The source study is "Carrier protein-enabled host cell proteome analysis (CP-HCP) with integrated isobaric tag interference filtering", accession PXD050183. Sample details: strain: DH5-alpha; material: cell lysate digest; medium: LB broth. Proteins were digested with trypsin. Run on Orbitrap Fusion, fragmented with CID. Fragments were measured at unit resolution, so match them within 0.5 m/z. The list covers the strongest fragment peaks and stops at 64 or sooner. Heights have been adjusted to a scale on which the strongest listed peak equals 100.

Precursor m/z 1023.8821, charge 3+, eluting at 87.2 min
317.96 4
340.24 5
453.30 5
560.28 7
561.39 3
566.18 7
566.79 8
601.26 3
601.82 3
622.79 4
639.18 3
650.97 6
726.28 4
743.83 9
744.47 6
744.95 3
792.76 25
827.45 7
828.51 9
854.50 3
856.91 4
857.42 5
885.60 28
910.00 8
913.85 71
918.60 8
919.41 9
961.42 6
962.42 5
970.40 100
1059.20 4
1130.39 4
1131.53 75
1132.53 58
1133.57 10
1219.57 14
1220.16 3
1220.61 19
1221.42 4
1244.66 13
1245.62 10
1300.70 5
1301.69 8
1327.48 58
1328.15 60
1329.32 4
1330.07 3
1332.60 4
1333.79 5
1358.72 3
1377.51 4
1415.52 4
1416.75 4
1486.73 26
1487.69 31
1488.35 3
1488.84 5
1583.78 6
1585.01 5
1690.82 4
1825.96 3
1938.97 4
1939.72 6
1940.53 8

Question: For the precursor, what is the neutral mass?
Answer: Neutral mass: 3068.624 Da; formula: (m/z − 1.00728) × 3.

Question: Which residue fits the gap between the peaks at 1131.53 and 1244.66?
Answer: Difference 113.13, in line with leucine or isoleucine (L/I) (residue mass 113.08).

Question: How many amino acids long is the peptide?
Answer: A total of 25 residues.

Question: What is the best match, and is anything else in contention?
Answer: [TMT6plex]-SPAGAIQFEAVDAPEIIPDPFDPSK[TMT6plex], 99%

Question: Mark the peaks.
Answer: 560.28 = y3, 561.39 = y3 M+1, 566.79 = y8++, 622.79 = y9++, 726.28 = b6, 743.83 = b13++ or y11++, 792.76 = y12++ or b14++, 854.50 = b7, 856.91 = b15++, 885.60 = y14++, 913.85 = b16++, 919.41 = y6, 970.40 = y16++ or b17++, 1131.53 = y8, 1132.53 = y8 M+1, 1220.16 = y20-H2O++, 1244.66 = y9, 1245.62 = y9 M+1, 1300.70 = b11, 1486.73 = y11 or b13, 1825.96 = b16, 1938.97 = b17

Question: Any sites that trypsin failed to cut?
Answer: No site was missed.

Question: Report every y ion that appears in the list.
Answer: y3, y6, y8, y9 and y14.

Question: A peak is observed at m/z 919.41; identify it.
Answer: The ion at m/z 919.41 is y6, corresponding to the last 6 residues (PFDPSK), charge 1+.